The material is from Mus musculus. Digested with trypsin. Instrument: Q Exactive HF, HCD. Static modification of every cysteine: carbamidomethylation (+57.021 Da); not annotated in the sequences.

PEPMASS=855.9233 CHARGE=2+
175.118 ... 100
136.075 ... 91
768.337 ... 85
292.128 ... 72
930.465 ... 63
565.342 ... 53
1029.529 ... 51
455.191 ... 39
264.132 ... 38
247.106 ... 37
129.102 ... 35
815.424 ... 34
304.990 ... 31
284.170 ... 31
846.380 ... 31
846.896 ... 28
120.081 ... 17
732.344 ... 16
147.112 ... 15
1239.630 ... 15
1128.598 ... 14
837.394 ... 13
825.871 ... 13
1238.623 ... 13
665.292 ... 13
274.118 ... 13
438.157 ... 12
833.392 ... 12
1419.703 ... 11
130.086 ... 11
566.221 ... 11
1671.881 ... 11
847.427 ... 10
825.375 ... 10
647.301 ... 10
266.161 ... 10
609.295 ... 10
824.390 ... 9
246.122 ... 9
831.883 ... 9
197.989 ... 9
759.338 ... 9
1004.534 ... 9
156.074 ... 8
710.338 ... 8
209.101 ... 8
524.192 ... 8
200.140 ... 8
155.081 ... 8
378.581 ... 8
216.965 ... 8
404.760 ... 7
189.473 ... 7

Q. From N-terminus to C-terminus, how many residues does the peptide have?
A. 14 residues.

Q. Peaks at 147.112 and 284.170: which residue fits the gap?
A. The separation is 137.058, consistent with histidine (H) at residue mass 137.059.

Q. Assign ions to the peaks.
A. 129.10 -> y1-H2O; 130.09 -> y1-NH3; 136.08 -> imm. Y; 147.11 -> y1; 209.10 -> internal AH; 264.13 -> a2; 266.16 -> y2-H2O; 274.12 -> b2-H2O; 284.17 -> y2; 292.13 -> b2; 455.19 -> b3; 565.34 -> y5; 566.22 -> b4-NH3; 665.29 -> b5-NH3; 930.47 -> y8; 1029.53 -> y9; 1128.60 -> y10; 1239.63 -> y11-NH3

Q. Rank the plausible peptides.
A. QYYQVVN[Deamidated]SYPLAHK
Conf.: high, 99%
Competing matches: n/a

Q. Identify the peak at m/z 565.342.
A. The annotation at m/z 565.342 is y5, which stands for the last 5 residues (PLAHK), charge 1+.